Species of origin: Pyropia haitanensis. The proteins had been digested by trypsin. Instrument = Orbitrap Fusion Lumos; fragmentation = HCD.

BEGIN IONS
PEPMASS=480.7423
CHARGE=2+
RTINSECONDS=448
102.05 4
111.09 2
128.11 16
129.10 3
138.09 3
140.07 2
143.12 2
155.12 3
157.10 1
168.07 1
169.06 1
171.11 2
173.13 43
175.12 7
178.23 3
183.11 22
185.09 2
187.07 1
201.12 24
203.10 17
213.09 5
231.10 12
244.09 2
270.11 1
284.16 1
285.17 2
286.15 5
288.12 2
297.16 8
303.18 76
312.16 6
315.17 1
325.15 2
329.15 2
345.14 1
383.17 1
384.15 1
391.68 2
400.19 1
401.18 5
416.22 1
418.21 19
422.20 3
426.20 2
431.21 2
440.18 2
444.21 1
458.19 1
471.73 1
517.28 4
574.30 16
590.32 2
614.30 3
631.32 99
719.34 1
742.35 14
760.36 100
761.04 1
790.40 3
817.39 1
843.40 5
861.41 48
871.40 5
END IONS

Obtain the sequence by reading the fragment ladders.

Precursor m/z 480.7423 at 2+ works out to 959.470 Da neutral mass.

Reading the y ions from the C-terminus, with water plus a proton (19.018) as the start:
y1 175.12: +156.10 = R
y2 303.18: +128.06 = Q
y3 418.21: +115.03 = D
y4 517.28: +99.07 = V
y5 574.30: +57.02 = G
y6 631.32: +57.02 = G
y7 760.36: +129.04 = E
y8 861.41: +101.05 = T
From the last y ion to the whole peptide (MH+): 99.07 = V

b series, reading in from the N-terminus, initial value a proton (1.007):
b2 201.12: +200.11 = maybe L/I + S, or T + V; order not shown
b? 444.21: +243.09 = maybe D + Q, or E + N, or G + W; order not shown

The spectrum matches VTEGGVDQR, whose calculated mass is 959.467 Da.

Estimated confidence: 99%
Identified fragments:
| m/z | ion |
|---|---|
| 175.12 | y(1) |
| 303.18 | y(2) |
| 418.21 | y(3) |
| 517.28 | y(4) |
| 574.30 | y(5) |
| 631.32 | y(6) |
| 760.36 | y(7) |
| 861.41 | y(8) |
| 431.21 | y(8)++ |
| 201.12 | b(2) |
| 444.21 | b(5) |
| 285.17 | y(2)-H2O |
| 286.15 | y(2)-NH3 |
| 401.18 | y(3)-NH3 |
| 742.35 | y(7)-H2O |
| 843.40 | y(8)-H2O |
| 422.20 | y(8)-H2O++ |
| 183.11 | b(2)-H2O |
| 312.16 | b(3)-H2O |
| 426.20 | b(5)-H2O |
| 173.13 | a(2) |
| 416.22 | a(5) |
| 471.73 | prec-H2O++ |
| 129.10 | int GV-CO |
| 157.10 | int GV |
| 169.06 | int EG-H2O |
| 187.07 | int EG |
| 203.10 | int TE-CO |
| 213.09 | int TE-H2O |
| 231.10 | int TE |
| 244.09 | int DQ |
| 270.11 | int TEG-H2O |
| 288.12 | int TEG |
| 329.15 | int GGVD |
| 345.14 | int TEGG |
| 102.05 | Imm-E |